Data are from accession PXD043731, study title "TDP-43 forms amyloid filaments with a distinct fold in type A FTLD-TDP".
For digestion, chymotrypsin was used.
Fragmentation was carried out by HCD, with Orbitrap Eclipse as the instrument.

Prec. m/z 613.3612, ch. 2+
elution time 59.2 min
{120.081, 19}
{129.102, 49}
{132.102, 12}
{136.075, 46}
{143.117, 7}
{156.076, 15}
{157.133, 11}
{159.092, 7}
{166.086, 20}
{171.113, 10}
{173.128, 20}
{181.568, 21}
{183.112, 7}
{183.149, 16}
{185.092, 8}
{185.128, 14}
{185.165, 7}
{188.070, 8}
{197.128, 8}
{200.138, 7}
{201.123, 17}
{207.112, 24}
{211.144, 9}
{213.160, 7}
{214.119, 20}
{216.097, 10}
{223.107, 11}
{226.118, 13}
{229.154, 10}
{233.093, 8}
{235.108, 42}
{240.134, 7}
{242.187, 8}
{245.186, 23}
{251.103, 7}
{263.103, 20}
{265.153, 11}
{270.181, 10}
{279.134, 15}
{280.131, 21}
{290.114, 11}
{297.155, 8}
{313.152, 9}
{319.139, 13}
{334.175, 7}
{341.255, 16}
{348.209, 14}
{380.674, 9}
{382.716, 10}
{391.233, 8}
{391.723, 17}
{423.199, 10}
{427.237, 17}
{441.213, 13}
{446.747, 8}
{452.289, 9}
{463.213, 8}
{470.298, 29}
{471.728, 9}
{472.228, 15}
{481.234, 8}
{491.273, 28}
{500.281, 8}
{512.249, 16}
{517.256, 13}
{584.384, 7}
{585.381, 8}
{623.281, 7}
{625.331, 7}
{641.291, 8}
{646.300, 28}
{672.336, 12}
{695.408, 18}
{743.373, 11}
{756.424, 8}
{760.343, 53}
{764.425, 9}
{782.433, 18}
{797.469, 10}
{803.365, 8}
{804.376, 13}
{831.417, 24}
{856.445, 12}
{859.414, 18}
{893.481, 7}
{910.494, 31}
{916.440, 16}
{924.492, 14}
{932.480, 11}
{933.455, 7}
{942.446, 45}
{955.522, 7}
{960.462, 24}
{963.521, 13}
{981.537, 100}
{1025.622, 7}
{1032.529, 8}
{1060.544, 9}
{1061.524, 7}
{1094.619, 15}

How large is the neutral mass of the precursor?
It is 1224.708 Da, since (m/z − 1.00728) × 2 gives that value.

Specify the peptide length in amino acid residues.
Its length is 11 residues.

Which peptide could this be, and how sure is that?
KLVEPQSQALL (0.99)

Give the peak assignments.
132.102 y1; 242.187 b2; 245.186 y2; 313.152 internal PQS; 341.255 b3; 348.209 b6^2+; 382.716 b7-H2O^2+; 391.723 b7^2+; 446.747 b8-H2O^2+; 452.289 b4-H2O; 470.298 b4; 491.273 b9^2+; 512.249 internal PQSQA; 625.331 internal PQSQAL; 695.408 b6; 756.424 y7; 764.425 b7-H2O; 782.433 b7; 893.481 b8-NH3; 910.494 b8; 963.521 b9-H2O; 981.537 b9; 1094.619 b10